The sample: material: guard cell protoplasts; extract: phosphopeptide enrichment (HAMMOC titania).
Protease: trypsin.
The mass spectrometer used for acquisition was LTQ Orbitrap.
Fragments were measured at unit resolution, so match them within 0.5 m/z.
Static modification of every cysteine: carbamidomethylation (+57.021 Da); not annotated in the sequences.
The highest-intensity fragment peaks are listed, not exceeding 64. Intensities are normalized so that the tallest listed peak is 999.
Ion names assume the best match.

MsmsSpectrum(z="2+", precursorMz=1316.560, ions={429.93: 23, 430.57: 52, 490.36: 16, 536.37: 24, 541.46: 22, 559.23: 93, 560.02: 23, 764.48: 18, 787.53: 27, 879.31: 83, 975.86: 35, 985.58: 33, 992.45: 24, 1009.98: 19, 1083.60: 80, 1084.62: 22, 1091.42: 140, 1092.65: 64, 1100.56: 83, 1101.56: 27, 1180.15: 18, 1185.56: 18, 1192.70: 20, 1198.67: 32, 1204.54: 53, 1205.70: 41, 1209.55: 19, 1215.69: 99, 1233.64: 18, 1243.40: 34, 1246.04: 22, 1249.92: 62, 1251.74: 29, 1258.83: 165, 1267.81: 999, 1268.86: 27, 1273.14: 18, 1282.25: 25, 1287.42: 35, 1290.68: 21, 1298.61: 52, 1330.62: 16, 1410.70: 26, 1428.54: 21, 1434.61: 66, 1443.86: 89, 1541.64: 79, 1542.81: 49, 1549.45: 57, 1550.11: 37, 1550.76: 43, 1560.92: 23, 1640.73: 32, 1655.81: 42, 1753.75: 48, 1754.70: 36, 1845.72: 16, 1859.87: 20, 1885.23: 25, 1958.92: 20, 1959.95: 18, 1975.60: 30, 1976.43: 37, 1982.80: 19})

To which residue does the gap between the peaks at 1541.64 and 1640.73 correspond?
The gap is 99.09, which matches valine (V), residue mass 99.07.

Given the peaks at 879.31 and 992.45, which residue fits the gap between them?
A residue mass of 113.08, that of leucine or isoleucine (L/I), matches the observed gap of 113.14.

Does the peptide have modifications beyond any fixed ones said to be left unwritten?
Yes, it bears phosphorylation on S14.

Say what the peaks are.
559.23 = y5, 787.53 = y7, 1083.60 = y9, 1428.54 = y12, 1541.64 = y13, 1640.73 = y14, 1753.75 = y15, 536.37 = b4, 879.31 = b7, 992.45 = b8, 1091.42 = b9, 1204.54 = b10, 1434.61 = b12, 1549.45 = b13, 1845.72 = b15, 985.58 = y9-H3PO4, 1100.56 = y10-H3PO4, 1215.69 = y11-H3PO4, 1330.62 = y12-H3PO4, 1443.86 = y13-H3PO4, 1655.81 = y15-H3PO4, 1267.81 = p-H3PO4++, 1084.62 = y9 iso1, 1205.70 = b10 iso1, 1754.70 = y15 iso1

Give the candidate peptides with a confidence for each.
KYEDDLDLVLDDDS[Phospho]EIDEPTGR
Match confidence: confident

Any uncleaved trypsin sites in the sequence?
1: after K1.

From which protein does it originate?
THO complex subunit 5B (THO5B, F4K4J0), residues 621 to 642 (not unique: other genes encoding it, 4).

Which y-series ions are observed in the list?
y5, y7, y9, y12, y13, y14 and y15.